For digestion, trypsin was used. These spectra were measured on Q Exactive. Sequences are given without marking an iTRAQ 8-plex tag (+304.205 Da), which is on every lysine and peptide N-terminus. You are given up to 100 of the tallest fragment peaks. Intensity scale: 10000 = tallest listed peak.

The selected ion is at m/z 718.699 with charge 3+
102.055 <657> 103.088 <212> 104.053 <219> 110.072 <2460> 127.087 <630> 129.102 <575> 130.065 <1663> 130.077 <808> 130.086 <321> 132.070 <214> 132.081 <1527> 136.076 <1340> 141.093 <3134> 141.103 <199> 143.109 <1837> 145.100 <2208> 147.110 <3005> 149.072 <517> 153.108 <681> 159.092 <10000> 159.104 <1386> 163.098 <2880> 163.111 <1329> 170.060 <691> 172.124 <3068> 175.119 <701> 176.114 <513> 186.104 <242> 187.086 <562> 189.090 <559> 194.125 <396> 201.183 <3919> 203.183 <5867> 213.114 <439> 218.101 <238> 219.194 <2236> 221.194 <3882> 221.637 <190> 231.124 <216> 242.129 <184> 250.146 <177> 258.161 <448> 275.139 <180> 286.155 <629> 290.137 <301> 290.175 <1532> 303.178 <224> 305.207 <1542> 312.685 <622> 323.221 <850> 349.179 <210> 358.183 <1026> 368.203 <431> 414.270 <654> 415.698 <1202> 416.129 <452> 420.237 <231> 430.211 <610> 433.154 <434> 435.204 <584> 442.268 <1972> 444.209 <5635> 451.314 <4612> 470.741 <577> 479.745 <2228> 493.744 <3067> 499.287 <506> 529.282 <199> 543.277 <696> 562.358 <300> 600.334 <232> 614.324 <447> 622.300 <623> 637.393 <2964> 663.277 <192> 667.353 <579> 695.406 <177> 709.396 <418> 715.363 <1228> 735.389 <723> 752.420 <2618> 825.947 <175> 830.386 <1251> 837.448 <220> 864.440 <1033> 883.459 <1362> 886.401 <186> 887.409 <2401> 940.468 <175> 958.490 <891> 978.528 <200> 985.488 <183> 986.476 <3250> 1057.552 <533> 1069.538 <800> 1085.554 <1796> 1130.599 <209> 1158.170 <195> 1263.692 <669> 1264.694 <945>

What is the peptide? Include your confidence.
HGTDDGVVWMN[Deamidated]WK
ID confidence: 0.99

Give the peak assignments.
104.05 = imm. M, 110.07 = imm. H, 159.09 = imm. W, 221.64 = b1++, 250.15 = b2++, 258.16 = internal VW-CO, 286.16 = internal VW, 349.18 = b4-H2O++, 358.18 = b4++, 368.20 = y3-NH3++, 414.27 = a1+, 415.70 = b5++, 433.15 = internal WMN[Deamidated], 435.20 = b6-H2O++, 442.27 = b1+, 444.21 = b6++, 451.31 = y1+, 493.74 = b7++, 499.29 = b2+, 543.28 = b8++, 600.33 = b3+, 637.39 = y2+, 715.36 = b4+, 735.39 = y3-NH3+, 752.42 = y3+, 830.39 = b5+, 883.46 = y4+, 887.41 = b6+, 986.48 = b7+, 1057.55 = a8+, 1069.54 = y5+, 1085.55 = b8+

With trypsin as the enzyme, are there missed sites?
Zero missed sites.

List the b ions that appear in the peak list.
b1, b2, b3, b4, b5, b6, b7 and b8.